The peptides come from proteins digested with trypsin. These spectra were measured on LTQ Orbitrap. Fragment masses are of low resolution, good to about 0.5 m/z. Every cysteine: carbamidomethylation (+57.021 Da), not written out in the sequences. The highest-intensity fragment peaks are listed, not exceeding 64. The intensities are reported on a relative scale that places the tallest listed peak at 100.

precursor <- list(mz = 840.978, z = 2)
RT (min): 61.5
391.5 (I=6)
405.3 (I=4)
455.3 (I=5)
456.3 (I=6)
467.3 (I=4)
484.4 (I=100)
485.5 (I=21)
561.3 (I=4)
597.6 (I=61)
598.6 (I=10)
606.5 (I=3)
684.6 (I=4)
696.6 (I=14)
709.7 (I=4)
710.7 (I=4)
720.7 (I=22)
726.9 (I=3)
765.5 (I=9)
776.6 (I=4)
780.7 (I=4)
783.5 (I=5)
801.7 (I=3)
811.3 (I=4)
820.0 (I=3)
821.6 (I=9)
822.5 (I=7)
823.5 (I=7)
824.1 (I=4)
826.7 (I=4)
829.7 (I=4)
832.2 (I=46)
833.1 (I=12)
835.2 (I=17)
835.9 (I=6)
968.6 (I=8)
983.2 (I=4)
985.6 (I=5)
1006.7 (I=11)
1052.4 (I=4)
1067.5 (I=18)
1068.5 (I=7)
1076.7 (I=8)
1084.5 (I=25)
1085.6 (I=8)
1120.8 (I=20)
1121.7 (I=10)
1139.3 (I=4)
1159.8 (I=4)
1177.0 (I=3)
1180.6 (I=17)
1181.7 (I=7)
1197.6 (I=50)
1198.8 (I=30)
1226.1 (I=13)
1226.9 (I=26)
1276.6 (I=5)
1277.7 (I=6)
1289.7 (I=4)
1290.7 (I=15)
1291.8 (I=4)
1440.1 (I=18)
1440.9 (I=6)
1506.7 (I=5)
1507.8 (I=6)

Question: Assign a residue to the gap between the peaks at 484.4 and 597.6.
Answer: The gap comes to 113.2. The residue that fits is leucine or isoleucine (L/I), residue mass 113.1.

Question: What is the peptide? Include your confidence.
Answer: LQYGVNYFVLPVIR
Assignment confidence: 0.99

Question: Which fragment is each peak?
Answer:
  405.3 b3
  467.3 y4-NH3
  484.4 y4
  485.5 y4 isotope
  597.6 y5
  598.6 y5 isotope
  696.6 y6
  720.7 y12++
  821.6 b7-NH3
  826.7 y7-NH3
  832.2 precursor-H2O++
  968.6 b8-NH3
  985.6 b8
  1006.7 y8
  1067.5 b9-NH3
  1068.5 b9-NH3 isotope
  1084.5 b9
  1085.6 b9 isotope
  1120.8 y9
  1121.7 y9 isotope
  1197.6 b10
  1198.8 b10 isotope